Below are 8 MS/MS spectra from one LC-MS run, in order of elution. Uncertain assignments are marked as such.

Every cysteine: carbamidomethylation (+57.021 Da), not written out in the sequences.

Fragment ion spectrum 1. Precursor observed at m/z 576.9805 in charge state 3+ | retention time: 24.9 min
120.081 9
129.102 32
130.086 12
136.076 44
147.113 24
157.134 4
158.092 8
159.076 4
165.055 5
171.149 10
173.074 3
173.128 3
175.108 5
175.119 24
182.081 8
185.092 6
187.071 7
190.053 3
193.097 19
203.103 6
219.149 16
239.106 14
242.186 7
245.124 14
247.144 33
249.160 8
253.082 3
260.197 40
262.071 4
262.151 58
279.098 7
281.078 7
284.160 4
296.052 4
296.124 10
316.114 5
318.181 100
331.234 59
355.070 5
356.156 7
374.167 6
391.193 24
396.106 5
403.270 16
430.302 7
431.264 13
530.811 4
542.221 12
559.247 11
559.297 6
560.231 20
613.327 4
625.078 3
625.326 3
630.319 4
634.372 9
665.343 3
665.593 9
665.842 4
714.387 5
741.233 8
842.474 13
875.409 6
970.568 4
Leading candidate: TTVCPTVKPQTQGLAK [0.98]
Organism: Homo sapiens | Cleavage: one end was not made by the enzyme
Annotation:
129.10 → y1-H2O
130.09 → y1-NH3
147.11 → y1
175.11 → a2
185.09 → b2-H2O
203.10 → b2
284.16 → b3-H2O
331.23 → y3
634.37 → y12 2+
714.39 → y13 2+
842.47 → y8
970.57 → y9

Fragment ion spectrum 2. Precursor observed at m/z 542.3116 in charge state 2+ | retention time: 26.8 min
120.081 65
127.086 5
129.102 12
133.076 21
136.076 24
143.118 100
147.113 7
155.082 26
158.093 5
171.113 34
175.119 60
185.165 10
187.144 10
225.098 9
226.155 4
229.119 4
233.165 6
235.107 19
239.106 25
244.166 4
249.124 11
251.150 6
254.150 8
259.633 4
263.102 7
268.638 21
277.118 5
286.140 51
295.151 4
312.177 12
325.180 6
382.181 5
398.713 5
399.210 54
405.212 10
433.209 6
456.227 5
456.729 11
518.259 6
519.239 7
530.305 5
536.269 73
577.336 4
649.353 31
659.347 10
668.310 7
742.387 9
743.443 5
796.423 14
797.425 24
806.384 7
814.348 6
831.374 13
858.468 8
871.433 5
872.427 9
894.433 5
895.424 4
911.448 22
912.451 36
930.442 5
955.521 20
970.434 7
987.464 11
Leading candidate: KPDNILLDR [0.65] or KPDNILIDR [0.05] or anything else [0.30]
The I/L forms fit the peaks equally well.
Annotation for the leading candidate:
158.09 → y1-NH3
175.12 → y1
226.16 → b2
743.44 → y6
858.47 → y7
955.52 → y8

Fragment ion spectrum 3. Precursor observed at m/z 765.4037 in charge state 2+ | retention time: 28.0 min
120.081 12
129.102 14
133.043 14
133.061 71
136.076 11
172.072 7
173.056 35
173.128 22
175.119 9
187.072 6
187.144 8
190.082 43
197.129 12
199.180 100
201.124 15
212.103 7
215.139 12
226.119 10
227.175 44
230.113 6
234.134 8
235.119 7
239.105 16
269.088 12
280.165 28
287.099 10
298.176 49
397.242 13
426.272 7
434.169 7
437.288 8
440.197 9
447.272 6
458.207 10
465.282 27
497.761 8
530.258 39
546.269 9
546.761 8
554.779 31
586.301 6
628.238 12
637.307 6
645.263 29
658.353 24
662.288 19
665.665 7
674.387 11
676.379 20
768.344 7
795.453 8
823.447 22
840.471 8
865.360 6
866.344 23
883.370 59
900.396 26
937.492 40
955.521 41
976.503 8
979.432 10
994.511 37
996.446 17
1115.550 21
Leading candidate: LTTVCPTVKPQTQG [0.90]
Organism: Homo sapiens | Cleavage: one end was not made by the enzyme
Annotation:
133.04 → Imm-C(cam)
187.07 → y2-NH3
187.14 → a2
197.13 → b2-H2O
215.14 → b2
298.18 → b3-H2O
397.24 → b4-H2O
426.27 → internal-PTVK
458.21 → internal-TVCP
530.26 → y5
658.35 → y6
955.52 → y9
1115.55 → y10

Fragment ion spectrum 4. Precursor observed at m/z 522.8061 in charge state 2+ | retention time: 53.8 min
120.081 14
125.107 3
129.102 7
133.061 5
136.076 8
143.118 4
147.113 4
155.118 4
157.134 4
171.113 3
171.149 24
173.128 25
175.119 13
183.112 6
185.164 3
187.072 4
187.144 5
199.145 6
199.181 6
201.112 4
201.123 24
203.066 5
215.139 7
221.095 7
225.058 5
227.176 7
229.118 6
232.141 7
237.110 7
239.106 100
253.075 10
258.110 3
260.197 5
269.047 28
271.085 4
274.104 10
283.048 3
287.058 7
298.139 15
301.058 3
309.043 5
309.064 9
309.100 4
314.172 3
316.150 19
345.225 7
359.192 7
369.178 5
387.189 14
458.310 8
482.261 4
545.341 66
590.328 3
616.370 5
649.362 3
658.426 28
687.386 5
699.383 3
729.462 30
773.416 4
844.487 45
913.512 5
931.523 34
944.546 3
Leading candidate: LSDAISIIGR [0.99]
Organism: Homo sapiens | Cleavage: one end was not made by the enzyme
Annotation:
143.12 → internal-IG-CO
171.11 → internal-IG
173.13 → a2
175.12 → y1
183.11 → b2-H2O
187.07 → internal-DA
199.18 → internal-II-CO
201.12 → b2
203.07 → internal-SD
227.18 → internal-II
232.14 → y2
274.10 → internal-SDA
298.14 → b3-H2O
316.15 → b3
345.23 → y3
359.19 → a4
369.18 → b4-H2O
387.19 → b4
458.31 → y4
482.26 → b5-H2O
545.34 → y5
658.43 → y6
729.46 → y7
844.49 → y8
913.51 → y9-H2O
931.52 → y9

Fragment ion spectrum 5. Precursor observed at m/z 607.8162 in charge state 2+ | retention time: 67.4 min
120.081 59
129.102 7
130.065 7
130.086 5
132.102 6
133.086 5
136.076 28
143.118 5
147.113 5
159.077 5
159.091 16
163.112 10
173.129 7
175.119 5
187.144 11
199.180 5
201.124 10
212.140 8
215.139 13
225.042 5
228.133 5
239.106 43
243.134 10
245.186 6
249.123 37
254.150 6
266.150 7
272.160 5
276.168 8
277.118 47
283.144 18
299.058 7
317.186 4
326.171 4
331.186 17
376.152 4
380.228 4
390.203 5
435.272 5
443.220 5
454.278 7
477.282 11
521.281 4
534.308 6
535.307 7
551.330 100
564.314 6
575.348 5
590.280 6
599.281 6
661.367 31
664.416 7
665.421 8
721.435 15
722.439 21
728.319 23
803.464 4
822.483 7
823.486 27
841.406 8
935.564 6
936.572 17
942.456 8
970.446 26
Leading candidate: RDPTEEIEIL [0.75] or anything else [0.25]
Annotation:
132.10 → y1
245.19 → y2
599.28 → b5
728.32 → b6
841.41 → b7
942.46 → a8
970.45 → b8

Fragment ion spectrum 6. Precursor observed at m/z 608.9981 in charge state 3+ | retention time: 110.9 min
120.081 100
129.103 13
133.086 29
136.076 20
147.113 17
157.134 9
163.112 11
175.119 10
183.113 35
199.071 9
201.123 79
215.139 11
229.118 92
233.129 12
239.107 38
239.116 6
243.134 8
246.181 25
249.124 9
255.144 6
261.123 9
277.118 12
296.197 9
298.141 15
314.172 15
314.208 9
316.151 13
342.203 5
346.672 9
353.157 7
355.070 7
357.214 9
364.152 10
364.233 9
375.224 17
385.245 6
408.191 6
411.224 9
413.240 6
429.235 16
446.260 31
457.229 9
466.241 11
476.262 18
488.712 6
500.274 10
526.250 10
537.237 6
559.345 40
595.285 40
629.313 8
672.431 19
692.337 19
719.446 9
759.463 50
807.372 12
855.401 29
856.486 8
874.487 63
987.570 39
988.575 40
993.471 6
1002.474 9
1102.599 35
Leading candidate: LELLHILSVDSEGFPR [0.70] or anything else [0.30]
Annotation:
120.08 → Imm-F
175.12 → y1
215.14 → a2
243.13 → b2
255.14 → y2-NH3
346.67 → y6 2+
476.26 → y4
692.34 → y6
719.45 → b6
807.37 → y7
993.47 → y9

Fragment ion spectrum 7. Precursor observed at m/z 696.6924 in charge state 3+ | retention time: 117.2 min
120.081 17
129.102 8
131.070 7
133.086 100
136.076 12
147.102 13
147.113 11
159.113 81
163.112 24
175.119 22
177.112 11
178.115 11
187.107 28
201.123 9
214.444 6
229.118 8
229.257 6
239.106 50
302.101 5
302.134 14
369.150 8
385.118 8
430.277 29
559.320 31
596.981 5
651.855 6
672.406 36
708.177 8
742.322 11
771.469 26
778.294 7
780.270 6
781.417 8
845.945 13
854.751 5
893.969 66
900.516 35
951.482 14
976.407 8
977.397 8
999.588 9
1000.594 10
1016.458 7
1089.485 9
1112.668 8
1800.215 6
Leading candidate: SVDPENNPTLVEVLEGVVR with a sodium ion in place of a proton (+21.982 Da); the site is not settled [0.90]
Organism: Homo sapiens
Annotation:
159.11 → a2
175.12 → y1
187.11 → b2
201.12 → internal-VE-CO
229.12 → internal-VE
302.13 → b3
430.28 → y4
559.32 → y5
672.41 → y6
771.47 → y7
778.29 → b7
893.97 → y16 2+
900.52 → y8
951.48 → y17 2+
976.41 → b9
999.59 → y9
1000.59 → y9 13C
1089.49 → b10
1112.67 → y10

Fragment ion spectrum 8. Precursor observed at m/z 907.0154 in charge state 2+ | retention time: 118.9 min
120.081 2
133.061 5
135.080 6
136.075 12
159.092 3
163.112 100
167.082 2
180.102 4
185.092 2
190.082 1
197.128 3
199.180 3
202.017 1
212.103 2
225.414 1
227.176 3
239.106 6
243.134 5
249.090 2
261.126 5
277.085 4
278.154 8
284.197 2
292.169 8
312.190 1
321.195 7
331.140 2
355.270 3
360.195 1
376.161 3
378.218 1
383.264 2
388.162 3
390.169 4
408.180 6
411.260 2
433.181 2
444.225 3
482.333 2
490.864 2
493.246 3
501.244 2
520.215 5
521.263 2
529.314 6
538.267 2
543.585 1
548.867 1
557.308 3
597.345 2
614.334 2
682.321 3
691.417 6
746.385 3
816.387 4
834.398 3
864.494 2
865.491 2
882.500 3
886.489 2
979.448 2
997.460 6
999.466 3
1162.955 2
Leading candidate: LLGVVSQGQPTLVIM(ox)EL [0.90]
Cleavage: one end was not made by the enzyme
Annotation:
199.18 → a2
227.18 → b2
243.13 → y2-H2O
284.20 → b3
355.27 → a4
383.26 → b4
390.17 → y3-H2O
408.18 → y3
482.33 → b5
521.26 → y4
864.49 → b9-H2O
882.50 → b9

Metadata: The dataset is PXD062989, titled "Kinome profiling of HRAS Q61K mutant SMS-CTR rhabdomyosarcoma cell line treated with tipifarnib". In terms of species, the sample is from Homo sapiens. Cell lysates (1 mg protein) enriched on multiplexed kinase inhibitor beads, eluted, reduced/alkylated, trypsin digested, C18 desalted; 120-min nanoLC gradient on 25 cm EASY-Spray C18, Orbitrap Exploris 480 DDA HCD. Sample details: strain: SMS-CTR; material: rhabdomyosarcoma cell line; genotype: HRAS Q61K mutant; extract: multiplexed kinase inhibitor bead enrichment. Proteolysis was carried out with trypsin. The fragments were produced by HCD.